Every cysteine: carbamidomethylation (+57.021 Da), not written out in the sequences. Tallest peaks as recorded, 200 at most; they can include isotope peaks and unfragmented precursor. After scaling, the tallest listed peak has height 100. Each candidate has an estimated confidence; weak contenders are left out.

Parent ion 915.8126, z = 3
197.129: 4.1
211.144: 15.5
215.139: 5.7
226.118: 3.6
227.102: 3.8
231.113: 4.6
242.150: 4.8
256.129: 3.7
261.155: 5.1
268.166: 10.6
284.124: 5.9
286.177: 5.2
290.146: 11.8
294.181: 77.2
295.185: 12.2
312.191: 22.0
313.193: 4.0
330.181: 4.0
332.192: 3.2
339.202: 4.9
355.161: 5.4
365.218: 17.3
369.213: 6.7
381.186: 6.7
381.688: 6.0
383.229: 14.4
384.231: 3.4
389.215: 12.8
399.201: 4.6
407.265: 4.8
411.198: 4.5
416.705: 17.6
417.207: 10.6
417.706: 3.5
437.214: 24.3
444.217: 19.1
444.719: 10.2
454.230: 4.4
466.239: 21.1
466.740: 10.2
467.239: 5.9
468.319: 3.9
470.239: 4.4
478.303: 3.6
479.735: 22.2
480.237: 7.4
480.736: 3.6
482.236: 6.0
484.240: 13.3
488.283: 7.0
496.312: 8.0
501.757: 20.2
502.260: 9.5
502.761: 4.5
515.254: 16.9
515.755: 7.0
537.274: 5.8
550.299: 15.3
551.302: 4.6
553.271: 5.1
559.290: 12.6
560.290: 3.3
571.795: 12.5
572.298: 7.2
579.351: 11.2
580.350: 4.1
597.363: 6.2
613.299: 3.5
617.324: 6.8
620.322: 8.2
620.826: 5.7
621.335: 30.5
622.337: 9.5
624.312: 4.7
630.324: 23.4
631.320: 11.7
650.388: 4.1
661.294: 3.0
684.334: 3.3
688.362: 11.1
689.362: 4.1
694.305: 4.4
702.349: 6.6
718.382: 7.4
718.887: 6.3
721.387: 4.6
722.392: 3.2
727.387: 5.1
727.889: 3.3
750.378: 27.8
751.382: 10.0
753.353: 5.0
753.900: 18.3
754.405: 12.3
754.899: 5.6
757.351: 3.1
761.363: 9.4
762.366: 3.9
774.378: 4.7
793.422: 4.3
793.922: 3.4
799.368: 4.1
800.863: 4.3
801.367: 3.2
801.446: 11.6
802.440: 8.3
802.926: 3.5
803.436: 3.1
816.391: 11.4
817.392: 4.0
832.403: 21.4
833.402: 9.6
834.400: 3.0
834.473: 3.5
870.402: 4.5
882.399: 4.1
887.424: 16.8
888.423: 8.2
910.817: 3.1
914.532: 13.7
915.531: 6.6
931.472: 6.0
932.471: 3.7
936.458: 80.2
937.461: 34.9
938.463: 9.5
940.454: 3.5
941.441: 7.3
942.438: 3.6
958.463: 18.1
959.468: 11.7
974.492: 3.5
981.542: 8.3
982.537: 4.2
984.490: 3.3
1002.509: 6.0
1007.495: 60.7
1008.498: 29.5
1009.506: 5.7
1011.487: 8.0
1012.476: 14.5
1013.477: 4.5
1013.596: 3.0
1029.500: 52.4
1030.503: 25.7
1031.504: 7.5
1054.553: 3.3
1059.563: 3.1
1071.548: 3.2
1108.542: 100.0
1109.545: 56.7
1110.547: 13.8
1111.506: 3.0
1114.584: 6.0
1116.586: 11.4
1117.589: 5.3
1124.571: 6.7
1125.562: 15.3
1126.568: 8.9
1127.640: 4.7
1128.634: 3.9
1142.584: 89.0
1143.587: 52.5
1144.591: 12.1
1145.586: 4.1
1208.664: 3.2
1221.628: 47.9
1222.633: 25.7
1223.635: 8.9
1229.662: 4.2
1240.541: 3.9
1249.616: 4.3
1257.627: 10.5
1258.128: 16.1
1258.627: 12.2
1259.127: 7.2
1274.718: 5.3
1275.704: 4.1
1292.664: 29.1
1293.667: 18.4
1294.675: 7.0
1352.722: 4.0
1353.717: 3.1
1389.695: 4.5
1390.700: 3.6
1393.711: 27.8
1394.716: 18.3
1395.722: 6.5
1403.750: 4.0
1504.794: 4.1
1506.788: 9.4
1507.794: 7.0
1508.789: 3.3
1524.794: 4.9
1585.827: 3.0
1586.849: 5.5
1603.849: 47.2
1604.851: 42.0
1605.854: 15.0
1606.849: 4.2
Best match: PASLDFANAAALPLTAITAWEALFDR [confident]
Formula: C127H193N31O37
Precursor mass error: -0.5 ppm
Matched intensity: 66%
Residues whose order the peaks leave open: P1-S3, F6-A7, D25-R26
Explained peaks:
internal LT-H2O	197.129
internal LP	211.144
internal LT	215.139
b3	256.129
internal LTA-H2O	268.166
internal LTA	286.177
y2	290.146
internal PLT-H2O	294.181
internal PLT-H2O isotope	295.185
internal PLT	312.191
internal PLT isotope	313.193
b4	369.213
internal PLTA	383.229
internal PLTA isotope	384.231
y3	437.214
b5	484.240
internal PLTAI	496.312
y4	550.299
y4 isotope	551.302
internal PLTAIT	597.363
b6-H2O	613.299
y5	621.335
y5 isotope	622.337
b7-H2O	684.334
b7	702.349
y6	750.378
y6 isotope	751.382
y13^2+	753.900
y13^2+ isotope	754.405
y14-H2O^2+	793.422
y14-H2O^2+ isotope	793.922
b8-NH3	799.368
b8	816.391
b8 isotope	817.392
b9-NH3	870.402
b9	887.424
b9 isotope	888.423
y7	936.458
y7 isotope	937.461
y7 2nd isotope	938.463
b10-H2O	940.454
b10-NH3	941.441
b10-NH3 isotope	942.438
b10	958.463
b10 isotope	959.468
y8	1007.495
y8 isotope	1008.498
y8 2nd isotope	1009.506
b11-H2O	1011.487
b11-NH3	1012.476
b11-NH3 isotope	1013.477
b11	1029.500
b11 isotope	1030.503
b11 2nd isotope	1031.504
y9	1108.542
y9 isotope	1109.545
y9 2nd isotope	1110.547
a12	1114.584
b12-H2O	1124.571
b12-NH3	1125.562
b12-NH3 isotope	1126.568
b12	1142.584
b12 isotope	1143.587
b12 2nd isotope	1144.591
b12 3rd isotope	1145.586
y10	1221.628
y10 isotope	1222.633
y10 2nd isotope	1223.635
y11	1292.664
y11 isotope	1293.667
y11 2nd isotope	1294.675
b14	1352.722
b14 isotope	1353.717
y12	1393.711
y12 isotope	1394.716
y12 2nd isotope	1395.722
y13	1506.788
y13 isotope	1507.794
y13 2nd isotope	1508.789
b16	1524.794
y14-H2O	1585.827
y14	1603.849
y14 isotope	1604.851
y14 2nd isotope	1605.854
y14 3rd isotope	1606.849

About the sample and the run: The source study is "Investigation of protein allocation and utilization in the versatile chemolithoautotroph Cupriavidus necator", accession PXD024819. The analysed material came from Cupriavidus necator H16. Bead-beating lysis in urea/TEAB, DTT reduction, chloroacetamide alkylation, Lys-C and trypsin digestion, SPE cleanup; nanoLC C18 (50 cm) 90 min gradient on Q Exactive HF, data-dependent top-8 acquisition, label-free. The protease used was trypsin. Instrument = Q Exactive HF; fragmentation = HCD.